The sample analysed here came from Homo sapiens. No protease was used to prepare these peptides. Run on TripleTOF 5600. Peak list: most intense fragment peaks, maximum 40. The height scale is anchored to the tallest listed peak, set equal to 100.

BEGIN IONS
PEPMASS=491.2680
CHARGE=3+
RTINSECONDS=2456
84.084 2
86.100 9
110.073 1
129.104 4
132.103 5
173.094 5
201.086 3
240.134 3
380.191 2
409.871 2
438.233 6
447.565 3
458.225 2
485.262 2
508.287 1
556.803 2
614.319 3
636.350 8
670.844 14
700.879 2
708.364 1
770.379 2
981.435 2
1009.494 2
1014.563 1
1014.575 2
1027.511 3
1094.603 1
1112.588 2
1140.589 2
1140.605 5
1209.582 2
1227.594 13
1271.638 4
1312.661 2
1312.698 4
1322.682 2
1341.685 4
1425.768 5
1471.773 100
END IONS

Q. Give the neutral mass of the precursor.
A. Subtract 1.00728 from the m/z and multiply the result by 3: 1470.782 Da.

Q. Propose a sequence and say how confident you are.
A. AEKELHEKFDLL
Confidence: 99%
Other candidates: none in contention

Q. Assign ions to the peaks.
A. 1471.77 -> precursor, 670.84 -> b11++, 1227.59 -> b10, 636.35 -> y10++, 173.09 -> a2, 132.10 -> y1, 201.09 -> b2, 1209.58 -> b10-H2O, 1112.59 -> b9, 458.23 -> b4, 485.26 -> precursor-H2O+++, 1322.68 -> b11-H2O, 700.88 -> y11++, 380.19 -> int(ELH), 708.36 -> b6, 508.29 -> int(KELH), 1014.56 -> y8, 110.07 -> immonium H

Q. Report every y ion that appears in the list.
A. y1, y8, y10 and y11.